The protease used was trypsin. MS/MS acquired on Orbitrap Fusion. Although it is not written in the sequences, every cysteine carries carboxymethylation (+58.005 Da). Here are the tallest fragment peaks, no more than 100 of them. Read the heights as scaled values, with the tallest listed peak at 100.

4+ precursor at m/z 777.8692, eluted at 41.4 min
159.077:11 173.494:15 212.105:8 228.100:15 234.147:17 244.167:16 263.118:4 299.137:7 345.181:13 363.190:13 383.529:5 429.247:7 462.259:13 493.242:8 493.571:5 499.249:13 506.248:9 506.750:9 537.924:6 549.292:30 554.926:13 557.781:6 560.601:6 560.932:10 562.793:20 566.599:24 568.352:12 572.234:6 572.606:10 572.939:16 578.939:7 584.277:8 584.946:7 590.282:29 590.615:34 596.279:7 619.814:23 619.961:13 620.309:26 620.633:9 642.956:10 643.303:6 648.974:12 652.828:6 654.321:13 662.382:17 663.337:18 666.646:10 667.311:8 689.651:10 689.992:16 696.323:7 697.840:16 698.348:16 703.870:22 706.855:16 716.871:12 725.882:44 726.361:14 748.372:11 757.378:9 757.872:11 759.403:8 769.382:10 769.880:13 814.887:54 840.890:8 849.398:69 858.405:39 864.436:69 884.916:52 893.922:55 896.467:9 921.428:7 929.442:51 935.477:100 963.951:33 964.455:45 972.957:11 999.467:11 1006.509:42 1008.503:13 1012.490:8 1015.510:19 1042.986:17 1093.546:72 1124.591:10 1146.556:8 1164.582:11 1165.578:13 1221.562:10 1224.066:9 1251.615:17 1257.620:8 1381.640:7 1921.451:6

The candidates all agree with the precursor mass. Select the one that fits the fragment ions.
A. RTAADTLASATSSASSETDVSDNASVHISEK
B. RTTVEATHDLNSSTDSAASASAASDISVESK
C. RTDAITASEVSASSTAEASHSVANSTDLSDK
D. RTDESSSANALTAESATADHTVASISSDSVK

B: RTTVEATHDLNSSTDSAASASAASDISVESK. How many b and y ions match? 3 for A, 30 for B, 1 for C and 0 for D.

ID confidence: 0.99
Peak annotations: internal-SA (159.077); y2 (234.147); y3-H2O (345.181); y3 (363.190); y4 (462.259); b9++ (506.248); b9++ isotope (506.750); y5 (549.292); b10++ (562.793); b16+++ (572.606); b16+++ isotope (572.939); b17+++ (596.279); b11++ (619.814); b18+++ (619.961); b19+++ (648.974); y14-H2O++ (652.828); b12-H2O++ (654.321); y6 (662.382); b12++ (663.337); b13-H2O++ (697.840); b13-H2O++ isotope (698.348); b13++ (706.855); b14-H2O++ (748.372); b14++ (757.378); b7 (759.403); b15++ (814.887); b16-H2O++ (849.398); b16++ (858.405); y8 (864.436); b17-H2O++ (884.916); b17++ (893.922); b8 (896.467); b18++ (929.442); y9 (935.477); b19-H2O++ (963.951); b19-NH3++ (964.455); b19++ (972.957); b20-H2O++ (999.467); y10 (1006.509); b21-H2O++ (1042.986); y11 (1093.546); b10 (1124.591); y12 (1164.582); y12 isotope (1165.578); b25++ (1224.066); y13 (1251.615)